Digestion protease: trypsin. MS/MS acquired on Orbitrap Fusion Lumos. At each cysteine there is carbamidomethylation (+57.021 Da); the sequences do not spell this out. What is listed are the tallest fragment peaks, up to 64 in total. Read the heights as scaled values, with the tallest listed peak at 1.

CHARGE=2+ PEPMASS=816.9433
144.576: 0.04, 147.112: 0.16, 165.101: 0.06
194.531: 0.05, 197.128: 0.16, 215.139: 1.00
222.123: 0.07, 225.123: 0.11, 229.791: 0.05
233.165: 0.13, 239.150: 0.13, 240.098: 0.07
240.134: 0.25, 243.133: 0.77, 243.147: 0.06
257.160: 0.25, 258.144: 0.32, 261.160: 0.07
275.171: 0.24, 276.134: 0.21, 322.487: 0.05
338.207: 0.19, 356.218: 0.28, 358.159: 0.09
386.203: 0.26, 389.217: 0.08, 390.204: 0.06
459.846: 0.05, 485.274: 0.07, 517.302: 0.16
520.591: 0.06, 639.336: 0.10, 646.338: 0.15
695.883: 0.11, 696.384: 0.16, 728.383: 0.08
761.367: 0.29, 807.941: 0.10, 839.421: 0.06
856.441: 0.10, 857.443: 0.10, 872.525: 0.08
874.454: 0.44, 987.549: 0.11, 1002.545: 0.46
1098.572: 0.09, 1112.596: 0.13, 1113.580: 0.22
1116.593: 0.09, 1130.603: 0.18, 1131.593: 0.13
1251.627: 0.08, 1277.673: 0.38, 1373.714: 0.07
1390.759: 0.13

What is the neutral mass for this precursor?
The value is 1631.872 Da, the product of (m/z − 1.00728) and 2.

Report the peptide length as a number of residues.
It contains 13 residues.

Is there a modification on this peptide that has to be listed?
No reportable modification.

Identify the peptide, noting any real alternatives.
EILFQKIDELEQK
Confidence: 0.99

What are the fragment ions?
147.112 = y1, 275.171 = y2, 517.302 = y4, 646.338 = y5, 761.367 = y6, 874.454 = y7, 1002.545 = y8, 1130.603 = y9, 1277.673 = y10, 639.336 = y10^2, 1390.759 = y11, 695.883 = y11^2, 243.133 = b2, 356.218 = b3, 872.525 = b7, 987.549 = b8, 1116.593 = b9, 257.160 = y2-18, 258.144 = y2-17, 386.203 = y3-18, 856.441 = y7-18, 1112.596 = y9-18, 1113.580 = y9-17, 225.123 = b2-18, 338.207 = b3-18, 485.274 = b4-18, 215.139 = a2, 807.941 = parent-18^2, 233.165 = internal LF-28, 261.160 = internal LF, 276.134 = internal FQ, 358.159 = internal IDE, 389.217 = internal LFQ, 696.384 = y11^2+i, 857.443 = y7-18+i